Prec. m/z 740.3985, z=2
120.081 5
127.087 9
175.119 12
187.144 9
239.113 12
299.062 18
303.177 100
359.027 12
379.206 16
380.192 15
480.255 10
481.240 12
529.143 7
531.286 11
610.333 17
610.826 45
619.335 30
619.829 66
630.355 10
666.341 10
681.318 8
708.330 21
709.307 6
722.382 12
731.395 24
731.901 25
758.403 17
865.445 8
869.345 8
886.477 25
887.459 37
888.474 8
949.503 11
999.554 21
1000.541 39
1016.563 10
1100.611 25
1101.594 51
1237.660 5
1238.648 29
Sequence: LQHTLQ(+0.98)QVLDQR [probable, 90%] / LQ(+0.98)HTLQQVLDQR [outside chance, 5%]
These differ only in where the modification sits.
PTMs: deamidation on Q6; Chemical formula: C63H106N20O21; Calculated monoisotopic mass: 1478.7841 Da; Matched intensity: 64%; Protein: DNA fragmentation factor subunit alpha (DFFA, O00273); Residues: 171-182; Measured neutral mass: 1478.782 Da; Order taken from the database: L1-Q2, L9-D10
Annotated peaks (first sequence):
y1 175.12
internal HT 239.11
y2 303.18
b3 379.21
b4 480.26
internal HTLQ(+0.98) 481.24
y4 531.29
y10-H2O++ 610.83
y10++ 619.83
y5 630.36
b6 722.38
parent-H2O++ 731.40
parent-H2O++ 13C 731.90
y7 887.46
b8 949.50
y8 1000.54
y9 1101.59
y10 1238.65

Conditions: Derived from Homo sapiens. Experimental condition: run type: fraction series; strain: HEK293; material: cells; fraction: 14. Digestion protease: trypsin. Fragment ions were generated by HCD.